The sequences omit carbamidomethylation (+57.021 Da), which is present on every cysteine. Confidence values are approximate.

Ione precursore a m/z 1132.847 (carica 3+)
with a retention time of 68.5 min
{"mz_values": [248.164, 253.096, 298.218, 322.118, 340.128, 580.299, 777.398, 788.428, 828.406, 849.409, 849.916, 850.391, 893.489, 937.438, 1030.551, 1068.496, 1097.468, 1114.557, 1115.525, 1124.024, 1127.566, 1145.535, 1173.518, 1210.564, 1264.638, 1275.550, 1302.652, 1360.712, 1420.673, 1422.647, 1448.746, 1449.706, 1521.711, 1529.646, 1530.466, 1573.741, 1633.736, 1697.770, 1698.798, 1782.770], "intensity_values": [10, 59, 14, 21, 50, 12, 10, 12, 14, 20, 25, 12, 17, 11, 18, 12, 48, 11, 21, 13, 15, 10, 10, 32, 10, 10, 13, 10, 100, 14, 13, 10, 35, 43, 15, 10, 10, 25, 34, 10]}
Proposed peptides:
  DHSPCYGYQWLSEEHQDAYHSANLVFSR 60%
Ion assignments: y8 at 893.489, y9 at 1030.551, y11 at 1264.638, b2 at 253.096, b3 at 340.128, b3-18 at 322.118

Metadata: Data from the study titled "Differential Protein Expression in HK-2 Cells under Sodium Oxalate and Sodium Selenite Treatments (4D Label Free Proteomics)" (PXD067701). Sample organism: Homo sapiens. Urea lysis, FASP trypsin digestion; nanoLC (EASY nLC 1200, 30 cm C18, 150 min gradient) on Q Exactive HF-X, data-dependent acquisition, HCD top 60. The protease here was trypsin. Peptide fragmentation: HCD.